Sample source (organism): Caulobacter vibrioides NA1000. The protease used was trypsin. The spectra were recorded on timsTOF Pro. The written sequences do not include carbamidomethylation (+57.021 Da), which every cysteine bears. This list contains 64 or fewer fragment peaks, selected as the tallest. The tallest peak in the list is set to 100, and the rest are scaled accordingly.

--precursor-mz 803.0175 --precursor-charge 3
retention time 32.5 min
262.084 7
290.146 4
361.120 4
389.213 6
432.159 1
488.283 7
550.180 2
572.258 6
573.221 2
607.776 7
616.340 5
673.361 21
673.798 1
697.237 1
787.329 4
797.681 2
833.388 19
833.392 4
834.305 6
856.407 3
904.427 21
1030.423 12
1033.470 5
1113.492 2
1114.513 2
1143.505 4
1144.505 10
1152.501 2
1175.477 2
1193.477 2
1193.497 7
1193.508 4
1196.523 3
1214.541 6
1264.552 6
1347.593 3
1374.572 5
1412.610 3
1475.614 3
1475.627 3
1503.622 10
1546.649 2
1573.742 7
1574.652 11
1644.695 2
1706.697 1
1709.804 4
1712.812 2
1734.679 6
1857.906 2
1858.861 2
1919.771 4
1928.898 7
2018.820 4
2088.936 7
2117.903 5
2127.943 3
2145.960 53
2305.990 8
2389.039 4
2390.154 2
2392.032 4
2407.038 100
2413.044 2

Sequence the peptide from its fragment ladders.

The precursor, m/z 803.0175 with charge state 3+, has neutral mass 2406.031 Da.

We read the y series from the C-terminus, starting from water plus a proton (19.018):
y2 290.146: +271.128 = maybe D + R; order not shown
y3 389.213: +99.067 = V
y4 488.283: +99.070 = V
y5 616.340: +128.057 = Q
y6 673.361: +57.021 = G
y7 833.392: +160.031 = C(+57.02)
y8 904.427: +71.035 = A
y9 1033.470: +129.043 = E
y10 1193.508: +160.038 = C(+57.02)
y11 1264.552: +71.044 = A
y(n) 1573.742: +309.190 = a gap that this step does not resolve
y(n) 1928.898: +355.156 = a gap that this step does not resolve
y(n) 2088.936: +160.038 = C(+57.02)
y(n) 2145.960: +57.024 = G
y(n) 2305.990: +160.030 = C(+57.02)
Delta (MH+ - last y): 101.05 = T

We read the b series from the N-terminus, starting from a proton (1.007):
b2 262.084: +261.077 = maybe C(+57.02) + T, or M(+15.99) + N; order not shown
b(n) 550.180: +288.096 = maybe C(+57.02) + Q; order not shown
b(n) 697.237: +147.057 = F
b(n) 834.305: +137.068 = H
b(n) 1030.423: +196.118 = maybe P + V; order not shown
b(n) 1143.505: +113.082 = L/I
b(n) 1214.541: +71.036 = A
b(n) 1374.572: +160.031 = C(+57.02)
b(n) 1503.622: +129.050 = E
b(n) 1574.652: +71.030 = A
b(n) 1734.679: +160.027 = C(+57.02)
b(n) 1919.771: +185.092 = maybe A + N, or G + Q; order not shown
b(n) 2018.820: +99.049 = V
b(n) 2117.903: +99.083 = V
The gap from the last b ion to the whole peptide (MH+, less water) is 271.12, which corresponds to maybe D + R; order not shown

The complement of y 1928.898 lies 71.03 from b 550.180: A

What the steps support is TCGCAFH[196.118 Da]LACEACGQVV[271.128 Da]; they leave the rest open. Leu and Ile weigh the same, so both are written L.

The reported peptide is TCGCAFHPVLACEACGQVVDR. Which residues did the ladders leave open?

The gap of 196.118 is PV, calculated 196.121.
The gap of 271.128 is DR, calculated 271.128.
Whole peptide: calculated 2406.034 Da, measured 2406.031.

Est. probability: 0.99
Ions assigned:
262.084 b_2
290.146 y_2
361.120 int. ACE
389.213 y_3
488.283 y_4
550.180 b_5
572.258 b_10++
607.776 b_11++
616.340 y_5
673.361 y_6
697.237 b_6
833.392 y_7
834.305 b_7
904.427 y_8
1030.423 b_9
1033.470 y_9
1143.505 b_10
1144.505 y_20-H2O++
1175.477 y_10-H2O
1193.508 y_10
1196.523 b_11-H2O
1214.541 b_11
1264.552 y_11
1374.572 b_12
1475.614 a_13
1503.622 b_13
1546.649 a_14
1573.742 y_14
1574.652 b_14
1706.697 a_15
1734.679 b_15
1919.771 b_17
1928.898 y_17
2018.820 b_18
2088.936 y_18
2117.903 b_19
2127.943 y_19-H2O
2145.960 y_19
2305.990 y_20
2407.038 p